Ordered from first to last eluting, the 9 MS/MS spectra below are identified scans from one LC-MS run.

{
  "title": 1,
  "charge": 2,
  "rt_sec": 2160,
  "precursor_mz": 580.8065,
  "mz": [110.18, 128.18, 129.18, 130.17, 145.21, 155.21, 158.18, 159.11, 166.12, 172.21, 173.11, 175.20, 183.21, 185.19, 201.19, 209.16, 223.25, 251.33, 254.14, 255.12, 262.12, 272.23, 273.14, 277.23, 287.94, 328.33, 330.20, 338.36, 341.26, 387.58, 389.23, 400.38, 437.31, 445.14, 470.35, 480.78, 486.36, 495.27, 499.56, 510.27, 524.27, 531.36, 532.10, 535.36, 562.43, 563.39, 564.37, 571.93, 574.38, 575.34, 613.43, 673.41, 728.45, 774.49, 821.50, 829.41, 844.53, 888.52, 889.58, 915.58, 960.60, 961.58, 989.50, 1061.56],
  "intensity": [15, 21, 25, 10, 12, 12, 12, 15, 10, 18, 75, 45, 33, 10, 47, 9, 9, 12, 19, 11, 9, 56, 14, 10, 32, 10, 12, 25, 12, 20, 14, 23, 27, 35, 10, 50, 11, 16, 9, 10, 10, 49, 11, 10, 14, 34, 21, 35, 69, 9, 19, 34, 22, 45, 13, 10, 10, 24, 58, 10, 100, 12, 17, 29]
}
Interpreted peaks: 175.20 (y1); 338.36 (y2); 437.31 (y3); 574.38 (y4); 673.41 (y5); 774.49 (y6); 889.58 (y7); 960.60 (y8); 480.78 (y8(2+)); 1061.56 (y9); 531.36 (y9(2+)); 201.19 (b2); 272.23 (b3); 158.18 (y1-NH3); 183.21 (b2-H2O); 254.14 (b3-H2O); 470.35 (b5-H2O); 173.11 (a2); 571.93 (p-H2O(2+)); 110.18 (H immonium); 575.34 (y4 isotope); 961.58 (y8 isotope)
Sequence: VTADTVHVYR
ID confidence: 0.99

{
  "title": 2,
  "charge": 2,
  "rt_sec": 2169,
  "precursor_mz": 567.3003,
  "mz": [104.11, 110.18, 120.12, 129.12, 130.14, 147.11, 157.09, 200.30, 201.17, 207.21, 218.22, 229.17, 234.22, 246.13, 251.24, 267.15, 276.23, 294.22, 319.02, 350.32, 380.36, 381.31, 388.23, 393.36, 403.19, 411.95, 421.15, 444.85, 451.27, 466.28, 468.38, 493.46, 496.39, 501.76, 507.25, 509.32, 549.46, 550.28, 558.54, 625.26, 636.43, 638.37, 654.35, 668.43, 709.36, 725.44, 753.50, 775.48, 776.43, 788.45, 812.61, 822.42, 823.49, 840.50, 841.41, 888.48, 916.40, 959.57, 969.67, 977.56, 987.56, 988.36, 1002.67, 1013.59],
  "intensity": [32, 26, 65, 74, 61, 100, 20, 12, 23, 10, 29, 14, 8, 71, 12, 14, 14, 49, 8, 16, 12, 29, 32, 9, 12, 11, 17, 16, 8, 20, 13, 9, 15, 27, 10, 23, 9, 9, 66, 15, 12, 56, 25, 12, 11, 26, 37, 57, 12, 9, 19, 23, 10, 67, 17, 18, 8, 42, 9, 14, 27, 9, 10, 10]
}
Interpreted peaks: 147.11 (y1); 294.22 (y2); 381.31 (y3); 668.43 (y6); 977.56 (y9); 466.28 (b4); 654.35 (b6); 753.50 (b7); 840.50 (b8); 987.56 (b9); 276.23 (y2-H2O); 636.43 (b6-H2O); 822.42 (b8-H2O); 725.44 (a7); 129.12 (a1 or y1-H2O); 558.54 (p-H2O(2+)); 120.12 (F immonium); 841.41 (b8 isotope); 988.36 (b9 isotope)
Sequence: RPPDSTVSFK
ID confidence: 0.99

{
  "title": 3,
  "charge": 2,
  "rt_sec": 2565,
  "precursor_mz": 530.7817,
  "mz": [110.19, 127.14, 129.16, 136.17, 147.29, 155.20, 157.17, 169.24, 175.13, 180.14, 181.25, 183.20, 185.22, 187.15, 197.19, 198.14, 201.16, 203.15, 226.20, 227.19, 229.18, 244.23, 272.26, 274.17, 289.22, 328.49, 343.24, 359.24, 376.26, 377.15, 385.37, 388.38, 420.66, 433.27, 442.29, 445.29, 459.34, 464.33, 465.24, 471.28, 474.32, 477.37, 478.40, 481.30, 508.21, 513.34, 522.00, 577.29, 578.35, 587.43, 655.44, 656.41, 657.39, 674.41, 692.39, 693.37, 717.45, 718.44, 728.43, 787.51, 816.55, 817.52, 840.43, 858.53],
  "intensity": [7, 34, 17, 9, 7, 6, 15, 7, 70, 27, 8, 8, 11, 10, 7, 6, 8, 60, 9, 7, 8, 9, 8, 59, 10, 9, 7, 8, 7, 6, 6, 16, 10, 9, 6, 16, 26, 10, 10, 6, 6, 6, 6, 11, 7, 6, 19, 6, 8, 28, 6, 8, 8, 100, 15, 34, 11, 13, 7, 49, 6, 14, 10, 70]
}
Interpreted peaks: 289.22 (y2); 388.38 (y3); 459.34 (y4); 587.43 (y5); 674.41 (y6); 787.51 (y7); 858.53 (y8); 203.15 (b2); 274.17 (b3); 474.32 (b5); 157.17 (y1-H2O); 272.26 (y2-NH3); 442.29 (y4-NH3); 657.39 (y6-NH3); 185.22 (b2-H2O); 655.44 (b7-H2O); 359.24 (a4); 175.13 (y1 or a2); 522.00 (p-H2O(2+))
Sequence: AMALSQAVNR
ID confidence: 0.99

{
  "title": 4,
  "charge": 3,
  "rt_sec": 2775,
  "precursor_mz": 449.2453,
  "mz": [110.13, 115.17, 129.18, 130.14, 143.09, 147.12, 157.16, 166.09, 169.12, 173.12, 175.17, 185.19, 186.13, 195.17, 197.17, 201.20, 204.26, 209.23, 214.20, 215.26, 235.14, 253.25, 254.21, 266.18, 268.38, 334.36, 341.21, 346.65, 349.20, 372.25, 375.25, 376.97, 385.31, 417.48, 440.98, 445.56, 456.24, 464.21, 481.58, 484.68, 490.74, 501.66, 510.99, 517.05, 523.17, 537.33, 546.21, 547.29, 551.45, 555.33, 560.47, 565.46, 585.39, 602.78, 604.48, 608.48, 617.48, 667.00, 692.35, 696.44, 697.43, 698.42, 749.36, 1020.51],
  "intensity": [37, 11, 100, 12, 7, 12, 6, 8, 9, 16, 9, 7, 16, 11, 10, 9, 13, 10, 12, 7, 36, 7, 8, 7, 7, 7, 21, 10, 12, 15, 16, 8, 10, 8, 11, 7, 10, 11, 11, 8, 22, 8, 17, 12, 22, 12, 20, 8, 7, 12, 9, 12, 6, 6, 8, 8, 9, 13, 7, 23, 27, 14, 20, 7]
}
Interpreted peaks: 175.17 (y1); 696.44 (y6); 349.20 (y6(2+)); 417.48 (y7(2+)); 546.21 (y10(2+)); 143.09 (b2); 456.24 (b5); 157.16 (y1-H2O); 254.21 (y2-H2O); 115.17 (a2); 385.31 (y3 or b4); 481.58 (y9(2+) or b10(2+)); 110.13 (H immonium)
Sequence: AALEAGHPVDLPR
ID confidence: 0.99

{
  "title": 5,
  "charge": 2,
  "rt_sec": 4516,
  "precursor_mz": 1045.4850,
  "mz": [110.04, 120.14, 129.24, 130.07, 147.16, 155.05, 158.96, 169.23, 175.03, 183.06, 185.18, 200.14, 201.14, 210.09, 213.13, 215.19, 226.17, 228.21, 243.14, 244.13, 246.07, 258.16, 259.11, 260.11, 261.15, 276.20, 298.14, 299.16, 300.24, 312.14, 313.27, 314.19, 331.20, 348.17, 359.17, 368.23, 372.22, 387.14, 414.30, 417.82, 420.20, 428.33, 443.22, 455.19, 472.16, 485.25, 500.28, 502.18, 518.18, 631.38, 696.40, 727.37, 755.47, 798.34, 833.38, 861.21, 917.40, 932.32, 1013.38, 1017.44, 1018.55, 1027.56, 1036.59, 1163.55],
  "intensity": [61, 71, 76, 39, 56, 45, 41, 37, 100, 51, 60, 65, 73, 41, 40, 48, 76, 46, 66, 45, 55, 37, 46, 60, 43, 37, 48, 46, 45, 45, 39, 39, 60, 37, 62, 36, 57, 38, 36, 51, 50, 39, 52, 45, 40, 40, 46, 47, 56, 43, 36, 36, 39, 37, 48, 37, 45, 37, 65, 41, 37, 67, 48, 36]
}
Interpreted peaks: 175.03 (y1); 420.20 (y4); 917.40 (y8); 1163.55 (y10); 201.14 (b2); 348.17 (b3); 727.37 (b6); 798.34 (b7); 183.06 (b2-H2O); 443.22 (b4-H2O); 1036.59 (p-H2O(2+)); 110.04 (H immonium); 120.14 (F immonium)
Sequence: EAFLEHAEVFGNYYGTSR
ID confidence: 0.90

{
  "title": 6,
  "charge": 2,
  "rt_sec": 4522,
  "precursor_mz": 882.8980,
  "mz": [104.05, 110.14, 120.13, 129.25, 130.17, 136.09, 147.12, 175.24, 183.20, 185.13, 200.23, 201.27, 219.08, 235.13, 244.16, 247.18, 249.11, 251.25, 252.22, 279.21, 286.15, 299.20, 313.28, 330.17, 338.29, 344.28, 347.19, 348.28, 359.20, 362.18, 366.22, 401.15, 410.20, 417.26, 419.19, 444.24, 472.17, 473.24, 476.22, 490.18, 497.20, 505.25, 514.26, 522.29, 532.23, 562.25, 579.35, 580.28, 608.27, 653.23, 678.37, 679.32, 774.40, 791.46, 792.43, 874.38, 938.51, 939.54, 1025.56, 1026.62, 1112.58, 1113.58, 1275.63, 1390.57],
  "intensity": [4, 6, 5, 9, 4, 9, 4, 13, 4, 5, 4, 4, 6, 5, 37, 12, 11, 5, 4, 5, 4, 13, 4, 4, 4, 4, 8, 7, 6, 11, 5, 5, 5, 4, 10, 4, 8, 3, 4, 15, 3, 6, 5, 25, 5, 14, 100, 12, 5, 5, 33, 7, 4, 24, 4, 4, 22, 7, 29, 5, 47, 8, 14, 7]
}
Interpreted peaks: 175.24 (y1); 338.29 (y2); 522.29 (y4); 579.35 (y5); 678.37 (y6); 791.46 (y7); 938.51 (y8); 1025.56 (y9); 1112.58 (y10); 1275.63 (y11); 129.25 (b2); 244.16 (b3); 490.18 (b5); 653.23 (b6); 505.25 (y4-NH3); 562.25 (y5-NH3); 774.40 (y7-NH3); 472.17 (b5-H2O); 347.19 (a4); 104.05 (M immonium); 120.13 (F immonium); 136.09 (Y immonium); 473.24 (b5-H2O isotope); 580.28 (y5 isotope); 679.32 (y6 isotope); 792.43 (y7 isotope); 939.54 (y8 isotope); 1026.62 (y9 isotope); 1113.58 (y10 isotope)
Sequence: AGDMDYSSFLVGPSYR
ID confidence: 0.99

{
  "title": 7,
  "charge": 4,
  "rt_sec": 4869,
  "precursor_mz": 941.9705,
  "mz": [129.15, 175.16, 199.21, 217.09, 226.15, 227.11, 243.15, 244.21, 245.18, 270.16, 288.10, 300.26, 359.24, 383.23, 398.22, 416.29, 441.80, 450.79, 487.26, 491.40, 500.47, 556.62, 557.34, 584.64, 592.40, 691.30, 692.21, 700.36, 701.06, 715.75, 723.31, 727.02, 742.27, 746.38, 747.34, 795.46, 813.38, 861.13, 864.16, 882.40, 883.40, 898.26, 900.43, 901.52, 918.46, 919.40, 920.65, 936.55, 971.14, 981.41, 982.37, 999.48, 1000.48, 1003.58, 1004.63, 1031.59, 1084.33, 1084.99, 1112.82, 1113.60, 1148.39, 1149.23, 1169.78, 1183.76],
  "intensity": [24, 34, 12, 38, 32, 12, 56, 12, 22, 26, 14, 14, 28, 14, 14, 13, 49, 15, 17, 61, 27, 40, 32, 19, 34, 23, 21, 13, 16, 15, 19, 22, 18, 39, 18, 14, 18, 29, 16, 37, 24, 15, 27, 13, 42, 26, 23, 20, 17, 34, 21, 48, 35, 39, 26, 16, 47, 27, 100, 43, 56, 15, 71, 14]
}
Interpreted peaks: 175.16 (y1); 416.29 (y3); 1003.58 (y8); 864.16 (y14(2+)); 971.14 (y16(2+)); 1084.33 (y18(2+)); 723.31 (y18(3+)); 1112.82 (y19(2+)); 1148.39 (y20(2+)); 199.21 (b2); 398.22 (b4); 813.38 (b9); 900.43 (b10); 999.48 (b11); 795.46 (b9-H2O); 882.40 (b10-H2O); 742.27 (b8 or y19(3+)); 1183.76 (y21(2+) or b13); 901.52 (b10 isotope); 1000.48 (b11 isotope); 1004.63 (y8 isotope)
Sequence: TPQAGTGEASVIADTAAGPETLNVEDHEPTLFELKR
ID confidence: 0.98

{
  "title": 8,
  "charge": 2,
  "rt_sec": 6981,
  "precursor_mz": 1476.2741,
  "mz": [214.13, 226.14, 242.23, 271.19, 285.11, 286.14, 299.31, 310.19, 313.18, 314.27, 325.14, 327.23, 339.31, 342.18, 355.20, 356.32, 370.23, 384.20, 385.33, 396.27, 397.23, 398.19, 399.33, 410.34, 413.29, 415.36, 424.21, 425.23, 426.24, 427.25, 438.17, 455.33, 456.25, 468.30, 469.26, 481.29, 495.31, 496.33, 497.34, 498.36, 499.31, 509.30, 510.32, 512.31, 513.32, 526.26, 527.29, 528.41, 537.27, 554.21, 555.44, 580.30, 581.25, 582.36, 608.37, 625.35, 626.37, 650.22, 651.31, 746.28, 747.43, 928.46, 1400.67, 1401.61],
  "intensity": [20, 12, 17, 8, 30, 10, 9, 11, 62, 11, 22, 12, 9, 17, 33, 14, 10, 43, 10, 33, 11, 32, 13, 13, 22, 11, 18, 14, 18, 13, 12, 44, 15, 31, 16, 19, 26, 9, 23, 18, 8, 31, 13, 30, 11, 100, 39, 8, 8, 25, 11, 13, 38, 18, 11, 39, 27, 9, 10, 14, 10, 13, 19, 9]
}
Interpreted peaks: 310.19 (y2); 425.23 (y3); 512.31 (y4); 746.28 (y6); 313.18 (b3); 384.20 (b4); 455.33 (b5); 526.26 (b6); 625.35 (b7); 438.17 (b5-NH3); 509.30 (b6-NH3); 608.37 (b7-NH3); 285.11 (a3); 385.33 (b4 isotope); 456.25 (b5 isotope); 510.32 (b6-NH3 isotope); 513.32 (y4 isotope); 527.29 (b6 isotope)
Sequence: ALQAAAVPQELISLFPVQSELSFSDYK
ID confidence: 0.90

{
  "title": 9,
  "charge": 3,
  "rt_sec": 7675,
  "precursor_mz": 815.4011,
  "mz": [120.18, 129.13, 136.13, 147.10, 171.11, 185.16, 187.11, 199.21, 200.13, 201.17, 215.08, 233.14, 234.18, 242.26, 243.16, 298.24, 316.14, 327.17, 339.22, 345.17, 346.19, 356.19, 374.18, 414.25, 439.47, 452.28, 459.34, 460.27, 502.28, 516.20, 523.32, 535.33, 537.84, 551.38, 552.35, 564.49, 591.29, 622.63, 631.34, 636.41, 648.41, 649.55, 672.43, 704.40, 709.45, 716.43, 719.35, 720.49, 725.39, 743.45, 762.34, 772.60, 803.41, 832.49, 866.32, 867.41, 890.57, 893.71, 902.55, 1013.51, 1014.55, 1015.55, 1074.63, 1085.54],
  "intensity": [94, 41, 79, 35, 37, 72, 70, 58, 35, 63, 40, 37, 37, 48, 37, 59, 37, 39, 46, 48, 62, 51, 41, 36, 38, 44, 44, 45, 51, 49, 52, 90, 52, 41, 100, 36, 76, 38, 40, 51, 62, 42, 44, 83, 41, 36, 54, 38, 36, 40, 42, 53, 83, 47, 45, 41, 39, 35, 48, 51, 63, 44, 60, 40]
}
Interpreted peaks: 147.10 (y1); 648.41 (y6); 719.35 (y7); 866.32 (y8); 1013.51 (y9); 374.18 (b3); 516.20 (b5); 631.34 (b6); 902.55 (b9); 716.43 (b14(2+)); 233.14 (a2); 346.19 (a3); 120.18 (F immonium)
Sequence: M[Oxidation]IIAADGTIDDDIAFFAATIESK
ID confidence: 0.90

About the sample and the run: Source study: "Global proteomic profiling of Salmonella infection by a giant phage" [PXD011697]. Sample species: Salmonella phage SPN3US. Cells pelleted, boiled in SDS buffer, separated on 12% SDS-PAGE, each lane cut into six slices, reduced (TCEP), alkylated (iodoacetamide), trypsin digested in gel; HPLC-ESI-MS/MS on Orbitrap Fusion Lumos. Sample details: material: cells; medium: M9CA medium with glucose. The protein sample was treated with trypsin for digestion. Instrument | Orbitrap Fusion Lumos. MS2 resolution: low (0.5 m/z tolerance).